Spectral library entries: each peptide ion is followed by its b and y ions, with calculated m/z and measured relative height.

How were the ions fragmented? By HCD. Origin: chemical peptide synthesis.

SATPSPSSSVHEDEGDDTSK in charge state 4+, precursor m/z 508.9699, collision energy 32
147.113:573[y1] 159.076:999[b2] 234.145:417[y2] 260.124:338[b3] 335.193:619[y3] 450.219:498[y4] 530.557:318[y15+++] 565.246:227[y5]
566.723:960[y10++] 622.268:326[y6] 659.773:264[y12++] 703.289:247[y13++] 746.805:358[y14++] 751.310:171[y7] 795.332:361[y15++] 866.337:326[y8]
995.380:348[y9]

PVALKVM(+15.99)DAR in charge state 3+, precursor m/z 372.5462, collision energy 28
175.119:70[y1] 197.128:208[b2] 246.156:999[y2] 254.613:5[y4++] 255.176:7[b5++] 268.166:113[b3] 304.147:21[y5++] 304.710:24[b6++]
361.183:90[y3] 368.195:580[y6++] 381.250:35[b4] 424.737:357[y7++] 435.741:16[b8++] 460.255:742[y8++] 508.218:238[y4] 509.345:11[b5]
509.789:409[y9++] 607.287:423[y5] 608.413:3[b6] 735.382:237[y6] 848.466:49[y7] 919.503:9[y8]

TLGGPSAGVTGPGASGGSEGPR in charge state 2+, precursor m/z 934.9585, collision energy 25
175.119:31[y1] 215.139:52[b2] 272.172:50[y2] 329.193:198[y3] 458.236:54[y4] 513.267:75[b6] 584.304:198[b7] 602.289:50[y6]
641.325:45[b8] 659.311:158[y7] 678.829:32[y16++] 740.394:218[b9] 746.343:215[y8] 770.871:451[y18++] 799.382:266[y19++] 817.380:85[y9]
827.893:621[y20++] 841.441:133[b10] 874.401:45[y10] 898.463:106[b11] 971.454:516[y11] 1028.476:809[y12] 1123.574:74[b14] 1129.523:999[y13]
1228.592:121[y14] 1285.613:810[y15] 1356.650:149[y16] 1540.724:43[b19] 1540.735:43[y18] 1654.778:47[y20]

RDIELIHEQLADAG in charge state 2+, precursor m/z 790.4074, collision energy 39
147.076:35[y2] 262.103:11[y3] 272.135:86[b2] 385.219:18[b3] 439.248:549[b7++] 503.769:512[b8++] 514.262:260[b4] 567.799:452[b9++]
624.341:55[b10++] 627.346:431[b5] 659.859:21[b11++] 717.373:40[b12++] 740.430:999[b6] 877.489:147[b7] 1006.532:105[b8] 1134.590:15[b9]

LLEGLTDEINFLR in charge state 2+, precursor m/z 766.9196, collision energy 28
175.119:739[y1] 227.175:999[b2] 356.218:244[b3] 413.239:362[b4] 526.324:219[b5] 549.314:198[y4] 653.836:245[y11++] 662.398:211[y5]
742.398:230[b7] 791.441:152[y6] 906.468:430[y7] 1007.516:859[y8] 1120.600:278[y9] 1177.621:566[y10] 1306.664:541[y11]

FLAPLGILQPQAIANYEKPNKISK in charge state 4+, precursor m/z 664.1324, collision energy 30
147.113:27[y1] 197.127:13[y5+++] 234.145:67[y2] 261.160:280[b2] 332.197:90[b3] 343.713:5[y6++] 347.229:35[y3] 407.761:11[y7++]
429.250:9[b4] 468.933:5[y12+++] 475.324:9[y4] 542.334:23[b5] 553.814:10[y9++] 567.649:470[y15+++] 599.355:191[b6] 610.835:36[y10++]
646.354:113[y11++] 686.420:113[y6] 702.896:74[y12++] 712.439:361[b7] 738.414:194[y13++] 769.767:10[b21+++] 774.778:91[y21+++] 798.457:53[y22+++]
802.444:70[y14++] 814.515:44[y7] 825.523:74[b8] 850.970:999[y15++] 914.999:42[y16++] 943.557:32[y8] 953.582:29[b9] 971.541:59[y17++]
1056.594:41[y19++] 1106.620:21[y9] 1113.136:16[y20++] 1220.663:30[y10] 1291.700:60[y11] 1404.785:14[y12] 1475.822:13[y13]

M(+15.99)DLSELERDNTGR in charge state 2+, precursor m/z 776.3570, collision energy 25
175.119:47[y1] 263.070:24[b2] 359.683:20[y6++] 376.154:49[b3] 447.231:200[y4] 480.746:46[y8++] 562.258:23[y5] 645.326:999[y11++]
702.839:22[y12++] 718.359:48[y6] 834.355:13[b7] 1105.483:87[b9]

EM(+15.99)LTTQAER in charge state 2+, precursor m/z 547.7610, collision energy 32
175.119:156[y1] 252.132:5[y4++] 277.085:287[b2] 302.656:16[y5++] 304.162:103[y2] 353.180:9[y6++] 375.199:270[y3] 390.169:51[b3]
409.722:17[y7++] 483.240:26[y8++] 491.217:10[b4] 503.257:312[y4] 604.305:842[y5] 705.353:999[y6] 818.437:901[y7]

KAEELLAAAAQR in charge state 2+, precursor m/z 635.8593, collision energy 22
175.119:240[y1] 200.139:224[b2] 303.178:67[y2] 329.182:162[b3] 374.215:236[y3] 445.252:378[y4] 458.225:231[b4] 516.289:548[y5]
571.309:514[b5] 587.326:999[y6] 684.393:554[b6] 700.410:823[y7] 755.430:432[b7] 813.494:423[y8] 826.467:288[b8] 897.504:150[b9]
942.537:231[y9] 968.541:83[b10] 1071.579:451[y10] 1096.600:67[b11] 1142.616:621[y11]

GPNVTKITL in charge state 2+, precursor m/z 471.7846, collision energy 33
132.102:681[y1] 155.081:864[b2] 233.150:999[y2] 269.124:668[b3] 346.234:65[y3] 368.193:315[b4] 406.237:56[b8++] 443.274:431[y8++]
469.241:216[b5] 474.329:362[y4] 575.376:856[y5] 597.336:154[b6] 674.445:281[y6] 710.420:323[b7] 788.488:368[y7] 811.467:164[b8]

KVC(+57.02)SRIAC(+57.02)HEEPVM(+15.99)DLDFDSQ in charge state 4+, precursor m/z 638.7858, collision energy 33
147.076:999[y1] 228.171:19[b2] 234.108:366[y2] 349.135:24[y3] 371.520:10[b9+++] 388.201:9[b3] 414.534:27[b10+++] 457.548:93[b11+++]
475.233:10[b4] 489.899:233[b12+++] 522.922:68[b13+++] 556.776:67[b9++] 571.934:73[b14+++] 610.276:363[b15+++] 621.298:145[b10++] 631.334:14[b5]
685.819:418[b11++] 686.313:358[b17+++] 734.345:98[b12++] 783.879:242[b13++] 815.456:14[b7] 857.397:70[b14++] 914.911:159[b15++] 971.453:29[b16++]
1028.966:99[b17++] 1112.545:18[b9] 1370.630:16[b11]

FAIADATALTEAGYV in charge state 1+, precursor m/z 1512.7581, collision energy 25
690.346:389[b7] 761.383:999[b8] 874.467:824[b9] 975.515:531[b10] 1104.557:399[b11] 1175.594:608[b12] 1232.616:391[b13]

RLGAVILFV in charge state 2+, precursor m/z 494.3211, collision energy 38
118.086:155[y1] 265.155:338[y2] 398.251:63[b4] 497.319:513[b5] 610.404:999[b6] 723.488:714[b7] 870.556:87[b8]